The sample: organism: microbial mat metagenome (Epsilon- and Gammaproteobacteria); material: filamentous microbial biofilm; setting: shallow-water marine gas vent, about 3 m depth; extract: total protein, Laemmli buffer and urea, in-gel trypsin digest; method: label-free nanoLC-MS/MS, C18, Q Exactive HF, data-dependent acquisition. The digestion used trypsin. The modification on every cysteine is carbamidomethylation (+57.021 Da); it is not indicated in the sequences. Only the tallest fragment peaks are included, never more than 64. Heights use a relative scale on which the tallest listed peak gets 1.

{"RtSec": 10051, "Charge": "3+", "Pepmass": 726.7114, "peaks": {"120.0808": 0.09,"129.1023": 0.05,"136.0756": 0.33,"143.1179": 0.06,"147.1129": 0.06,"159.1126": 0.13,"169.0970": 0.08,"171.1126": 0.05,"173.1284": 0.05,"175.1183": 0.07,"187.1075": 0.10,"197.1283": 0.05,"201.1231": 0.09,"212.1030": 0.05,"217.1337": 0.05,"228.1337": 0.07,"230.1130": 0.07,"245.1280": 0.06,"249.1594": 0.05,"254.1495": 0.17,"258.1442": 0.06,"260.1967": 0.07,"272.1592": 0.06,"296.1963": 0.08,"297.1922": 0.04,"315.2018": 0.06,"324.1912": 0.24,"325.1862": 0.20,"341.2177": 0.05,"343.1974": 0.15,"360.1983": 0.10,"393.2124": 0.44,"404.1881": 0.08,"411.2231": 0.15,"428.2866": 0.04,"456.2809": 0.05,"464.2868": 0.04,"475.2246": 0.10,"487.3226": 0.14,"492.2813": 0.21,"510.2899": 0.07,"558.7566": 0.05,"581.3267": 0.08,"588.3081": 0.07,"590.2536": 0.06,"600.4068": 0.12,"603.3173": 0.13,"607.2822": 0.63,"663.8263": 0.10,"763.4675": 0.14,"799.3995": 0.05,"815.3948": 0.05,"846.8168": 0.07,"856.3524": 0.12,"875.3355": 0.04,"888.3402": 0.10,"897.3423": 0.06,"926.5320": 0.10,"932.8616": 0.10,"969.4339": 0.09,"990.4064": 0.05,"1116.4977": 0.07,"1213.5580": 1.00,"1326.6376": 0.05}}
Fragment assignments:
175.1183  y1 +R
360.1983  y3 +AN
475.2246  y4 +D
590.2536  y5 +D
856.3524  y7 +EH
969.4339  y8 +L
1116.4977  y9 +F
558.7566  y9²⁺
1213.5580  y10 +P
607.2822  y10²⁺
1326.6376  y11 +I
663.8263  y11²⁺
799.3995  y14²⁺ +ASL
324.1912  b3 +(pyro)-QIV
411.2231  b4 +S
510.2899  b5 +V
581.3267  b6 +A
393.2124  b4-H2O
492.2813  b5-H2O
197.1283  a2
296.1963  a3
143.1179  internal-VA-CO
159.1126  internal-VS-CO
169.0970  internal-VS-H2O
171.1126  internal-VA
173.1284  internal-SL-CO
187.1075  internal-VS
201.1231  internal-SL
212.1030  internal-AAS-H2O
217.1337  internal-PF-CO
230.1130  internal-AAS
245.1280  internal-PF
254.1495  internal-ASL-H2O
258.1442  internal-SVA
272.1592  internal-ASL
343.1974  internal-AASL
120.0808  immonium F
Match: (pyro)-QIVSVAASLIPFLEHDDANR
Certainty: firm
Could also be: none close
Molecular formula: C97H152N26O31
Precursor error: +0.3 ppm
Explained intensity: 68%
Bonds covered: 13 of 19
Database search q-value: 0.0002
Stretches of unproven order: Q1-V3, A7-L9, E14-H15, A18-N19